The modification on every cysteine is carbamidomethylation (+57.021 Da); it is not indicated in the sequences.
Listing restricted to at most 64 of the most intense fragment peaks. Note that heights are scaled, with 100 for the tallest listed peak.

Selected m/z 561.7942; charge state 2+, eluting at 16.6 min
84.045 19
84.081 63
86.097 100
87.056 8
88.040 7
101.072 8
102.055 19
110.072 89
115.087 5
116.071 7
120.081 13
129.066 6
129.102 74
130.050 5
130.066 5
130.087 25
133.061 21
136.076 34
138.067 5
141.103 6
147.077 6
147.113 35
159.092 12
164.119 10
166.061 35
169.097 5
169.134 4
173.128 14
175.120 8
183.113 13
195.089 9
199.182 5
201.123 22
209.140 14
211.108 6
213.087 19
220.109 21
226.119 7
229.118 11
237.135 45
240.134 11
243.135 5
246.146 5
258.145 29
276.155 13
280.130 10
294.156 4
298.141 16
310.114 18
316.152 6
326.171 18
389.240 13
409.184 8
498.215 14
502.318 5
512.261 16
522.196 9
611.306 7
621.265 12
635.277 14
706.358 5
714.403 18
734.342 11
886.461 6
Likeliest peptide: VHGDPDIIEK
Confidence in the match: 99%
PTMs: none; Formula: C49H79N13O17; Monoisotopic mass: 1121.5717 Da; Precursor error: +1.9 ppm; Explained intensity: 67%; Bond coverage: 8 of 9; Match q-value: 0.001; Protein's organism: Plasmodium falciparum; Termini: one end was not made by the enzyme
Assigned peaks: 84.045 is Imm-E-H2O | 84.081 is Imm-K-NH3 | 86.097 is Imm-L/I | 88.040 is Imm-D | 102.055 is Imm-E | 110.072 is Imm-H | 129.102 is y1-H2O | 130.087 is y1-NH3 | 147.113 is y1 | 195.089 is int. HG | 201.123 is int. DI-CO | 209.140 is a2 | 213.087 is int. DP | 229.118 is int. DI | 237.135 is b2 | 243.135 is int. IE | 258.145 is y2-H2O | 276.155 is y2 | 294.156 is b3 | 310.114 is int. HGD | 326.171 is int. PDI | 389.240 is y3 | 409.184 is b4 | 502.318 is y4 | 512.261 is y9++ | 621.265 is b6 | 714.403 is y6 | 734.342 is b7 | 886.461 is y8

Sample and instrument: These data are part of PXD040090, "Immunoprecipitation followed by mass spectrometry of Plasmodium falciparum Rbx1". Taxonomy: Plasmodium falciparum 3D7. Conditions of this sample: genotype: episomal PfRbx1-myc expression; treatment: Myc-Trap immunoprecipitation; extract: anti-Myc immunoprecipitate eluate. Proteolytic enzyme: trypsin. Instrument: Q Exactive HF; fragmentation: HCD.